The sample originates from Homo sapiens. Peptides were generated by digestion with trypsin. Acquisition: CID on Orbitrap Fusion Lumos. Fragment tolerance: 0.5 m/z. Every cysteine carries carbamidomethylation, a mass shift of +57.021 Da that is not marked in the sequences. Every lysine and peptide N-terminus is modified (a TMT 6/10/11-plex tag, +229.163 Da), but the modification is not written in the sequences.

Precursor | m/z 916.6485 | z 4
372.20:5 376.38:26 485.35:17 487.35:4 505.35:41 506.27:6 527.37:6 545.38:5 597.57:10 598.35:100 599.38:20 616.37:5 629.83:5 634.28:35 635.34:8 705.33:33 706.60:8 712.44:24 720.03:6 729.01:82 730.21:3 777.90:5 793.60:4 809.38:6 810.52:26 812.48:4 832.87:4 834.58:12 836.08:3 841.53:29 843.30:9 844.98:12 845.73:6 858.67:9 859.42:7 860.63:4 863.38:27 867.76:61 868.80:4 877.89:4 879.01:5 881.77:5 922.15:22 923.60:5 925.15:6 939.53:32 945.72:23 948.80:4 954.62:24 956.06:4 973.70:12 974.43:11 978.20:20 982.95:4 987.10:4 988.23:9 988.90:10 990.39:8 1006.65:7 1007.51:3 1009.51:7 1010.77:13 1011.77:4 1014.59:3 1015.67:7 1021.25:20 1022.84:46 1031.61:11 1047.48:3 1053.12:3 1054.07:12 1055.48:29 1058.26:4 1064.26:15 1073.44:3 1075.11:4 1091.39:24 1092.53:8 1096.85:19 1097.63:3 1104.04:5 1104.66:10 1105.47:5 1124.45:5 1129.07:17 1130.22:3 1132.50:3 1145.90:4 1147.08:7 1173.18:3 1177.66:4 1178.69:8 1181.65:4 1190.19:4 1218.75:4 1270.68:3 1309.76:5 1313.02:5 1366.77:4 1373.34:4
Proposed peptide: AALIPGGLSDGQFYS[+79.9663]PPES[+79.9663]EAGS[+79.9663]EEAEEK - very likely, 95%
Calculated monoisotopic mass: 3662.5761 Da; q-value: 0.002; Precursor neutral mass: 3662.565 Da; Stretches of unproven order: A1-A2, P5-G7, L8-S9, P16-E24
Interpreted peaks:
y(1) 376.38
y(2) 505.35
y(3) 634.28
y(4) 705.33
y(5) 834.58
y(14)++ 939.53
y(15)++ 1022.84
y(16)++ 1104.66
b(2) 372.20
b(3) 485.35
b(4) 598.35
b(7) 809.38
b(9) 1009.51
b(10) 1124.45
b(11) 1181.65
b(12) 1309.76
b(14)++ 810.52
y(2)-H2O 487.35
y(3)-H2O 616.37
y(17)-H3PO4++ 1129.07
b(15)-H3PO4++ 844.98
b(18)-H3PO4++ 1006.65
b(21)-H3PO4++ 1190.19
y(11)-H3PO4++ or b(13)++ 729.01
b(18)++ or y(16)-H3PO4++ 1055.48
y(2) iso1 506.27
b(4) iso1 599.38
y(3) iso1 635.34